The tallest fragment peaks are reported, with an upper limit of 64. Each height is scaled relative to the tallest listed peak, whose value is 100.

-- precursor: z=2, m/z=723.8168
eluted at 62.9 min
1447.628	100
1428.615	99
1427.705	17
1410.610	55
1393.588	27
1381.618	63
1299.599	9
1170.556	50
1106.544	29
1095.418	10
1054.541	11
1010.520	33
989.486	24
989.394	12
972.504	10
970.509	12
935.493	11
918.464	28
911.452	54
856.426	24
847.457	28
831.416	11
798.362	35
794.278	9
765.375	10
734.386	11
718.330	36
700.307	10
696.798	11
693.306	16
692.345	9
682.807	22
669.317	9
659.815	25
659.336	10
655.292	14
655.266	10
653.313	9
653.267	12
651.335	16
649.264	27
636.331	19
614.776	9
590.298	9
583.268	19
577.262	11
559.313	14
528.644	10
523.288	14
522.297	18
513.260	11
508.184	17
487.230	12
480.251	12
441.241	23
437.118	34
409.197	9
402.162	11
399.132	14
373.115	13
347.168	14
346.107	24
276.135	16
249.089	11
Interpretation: M[+15.9949]EC[+57.0215]VLM[+15.9949]EDFLK, secure, 99%
Elemental formula: C61H99N13O21S3
Theoretical neutral mass: 1445.6241 Da
Intensity explained: 25%
Residues the ladder does not order: D8-K11
Annotation: y4 (522.297), y5 (651.335), y6 (798.362), y7 (911.452), y8 (1010.520), y9 (1170.556), y10 (1299.599), b3 (437.118), b5 (649.264), y7-CH4SO (847.457), y9-NH3++ (577.262), b3-CH4SO (373.115), a2 (249.089)

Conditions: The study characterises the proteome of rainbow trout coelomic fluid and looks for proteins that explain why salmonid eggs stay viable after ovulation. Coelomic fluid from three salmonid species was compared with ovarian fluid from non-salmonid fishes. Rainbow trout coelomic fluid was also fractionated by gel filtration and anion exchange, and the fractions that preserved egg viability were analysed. Proteins were digested with trypsin. The spectra were recorded on timsTOF Pro.